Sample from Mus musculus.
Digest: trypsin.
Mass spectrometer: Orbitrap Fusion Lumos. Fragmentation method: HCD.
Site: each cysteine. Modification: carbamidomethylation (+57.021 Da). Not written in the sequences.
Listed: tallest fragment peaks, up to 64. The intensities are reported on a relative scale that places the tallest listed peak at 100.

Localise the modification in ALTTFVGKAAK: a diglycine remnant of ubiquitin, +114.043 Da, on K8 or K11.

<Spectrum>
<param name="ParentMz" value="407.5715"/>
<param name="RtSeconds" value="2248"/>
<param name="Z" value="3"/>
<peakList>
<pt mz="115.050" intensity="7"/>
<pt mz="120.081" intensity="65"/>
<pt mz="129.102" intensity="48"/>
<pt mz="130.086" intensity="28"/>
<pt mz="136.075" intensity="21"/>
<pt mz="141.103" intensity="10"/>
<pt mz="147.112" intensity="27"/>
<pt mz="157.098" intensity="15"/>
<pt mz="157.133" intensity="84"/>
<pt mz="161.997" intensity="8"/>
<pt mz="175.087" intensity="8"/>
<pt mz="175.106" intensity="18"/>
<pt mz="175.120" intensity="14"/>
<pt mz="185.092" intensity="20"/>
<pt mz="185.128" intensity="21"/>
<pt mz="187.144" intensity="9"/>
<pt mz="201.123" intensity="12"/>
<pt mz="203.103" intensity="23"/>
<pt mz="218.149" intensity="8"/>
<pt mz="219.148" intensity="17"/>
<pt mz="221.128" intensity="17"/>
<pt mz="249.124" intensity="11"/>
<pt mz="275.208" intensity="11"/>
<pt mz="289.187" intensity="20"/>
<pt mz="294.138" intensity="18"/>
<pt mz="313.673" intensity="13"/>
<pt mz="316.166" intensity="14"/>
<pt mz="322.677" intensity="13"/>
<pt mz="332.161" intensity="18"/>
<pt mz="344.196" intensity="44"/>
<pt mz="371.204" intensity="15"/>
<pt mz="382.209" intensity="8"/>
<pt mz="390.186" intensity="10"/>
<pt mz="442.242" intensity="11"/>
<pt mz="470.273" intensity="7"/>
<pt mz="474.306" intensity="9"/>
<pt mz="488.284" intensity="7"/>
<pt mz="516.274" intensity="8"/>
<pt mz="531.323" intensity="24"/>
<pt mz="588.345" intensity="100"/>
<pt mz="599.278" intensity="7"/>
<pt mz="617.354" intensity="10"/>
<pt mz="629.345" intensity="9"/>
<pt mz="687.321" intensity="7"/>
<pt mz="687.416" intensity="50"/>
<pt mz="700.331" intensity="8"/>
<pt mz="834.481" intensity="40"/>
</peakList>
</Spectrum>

y1 at 147.112, y2 at 218.149 and y3 at 289.187 can be matched with the modification on K8, but not with it on K11. The modification is located at K8, i.e. ALTTFVGK[+114.0429]AAK.

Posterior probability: 99%
Fragment matches: y1 at 147.112, y2 at 218.149, y3 at 289.187, y4 at 531.323, y5 at 588.345, y6 at 687.416, y7 at 834.481, b2 at 185.128, y1-H2O at 129.102, y1-NH3 at 130.086, y2-NH3 at 201.123, a2 at 157.133, internal VG at 157.098, internal TT-CO at 175.106, internal TT-H2O at 185.092, internal TT at 203.103, internal TF-CO at 221.128, internal TF at 249.124, internal GK[+114.0429]A at 371.204, internal GK[+114.0429]AA at 442.242, internal VGK[+114.0429]A at 470.273, Imm-F at 120.081